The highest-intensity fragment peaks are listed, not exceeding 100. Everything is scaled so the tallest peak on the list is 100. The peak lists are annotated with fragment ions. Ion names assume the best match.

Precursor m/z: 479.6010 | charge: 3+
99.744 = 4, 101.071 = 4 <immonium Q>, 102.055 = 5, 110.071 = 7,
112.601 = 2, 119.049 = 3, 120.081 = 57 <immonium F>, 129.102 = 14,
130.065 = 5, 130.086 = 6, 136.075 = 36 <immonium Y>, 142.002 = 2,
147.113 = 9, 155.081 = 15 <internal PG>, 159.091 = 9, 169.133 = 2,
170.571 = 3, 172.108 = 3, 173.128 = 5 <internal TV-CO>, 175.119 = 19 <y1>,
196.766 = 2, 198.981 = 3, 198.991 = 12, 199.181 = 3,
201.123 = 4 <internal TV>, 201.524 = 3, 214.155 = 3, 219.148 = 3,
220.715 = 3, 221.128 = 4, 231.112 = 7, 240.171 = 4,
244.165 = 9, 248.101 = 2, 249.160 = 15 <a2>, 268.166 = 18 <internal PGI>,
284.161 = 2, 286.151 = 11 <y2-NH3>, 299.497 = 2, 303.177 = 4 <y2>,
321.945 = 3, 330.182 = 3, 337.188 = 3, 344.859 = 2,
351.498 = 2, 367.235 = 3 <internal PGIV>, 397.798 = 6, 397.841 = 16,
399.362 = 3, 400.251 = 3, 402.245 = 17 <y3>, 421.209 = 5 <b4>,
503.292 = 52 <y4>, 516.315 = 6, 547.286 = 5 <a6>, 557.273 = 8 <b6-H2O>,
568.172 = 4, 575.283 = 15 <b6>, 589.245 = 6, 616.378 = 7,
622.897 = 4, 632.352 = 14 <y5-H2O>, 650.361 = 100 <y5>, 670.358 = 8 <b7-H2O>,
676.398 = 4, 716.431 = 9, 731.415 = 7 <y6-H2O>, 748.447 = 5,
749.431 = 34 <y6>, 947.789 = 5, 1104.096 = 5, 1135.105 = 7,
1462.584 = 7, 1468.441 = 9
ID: IYGSPGIVFTVQR (confidence 99%)
Formula: C67H105N17O18
Share of listed intensity explained: 64%
Bonds covered: 8 of 12
Source protein: LLGL domain-containing protein (A0A5K4FD99)
Location: 74-86
Precursor neutral mass: 1435.781 Da

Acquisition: Sample origin: Schistosoma mansoni. Experimental condition: material: esophageal fragment of adult worm; time: adult, 45 days after mouse infection. The proteins had been digested by trypsin. Spectrometer: Q Exactive HF.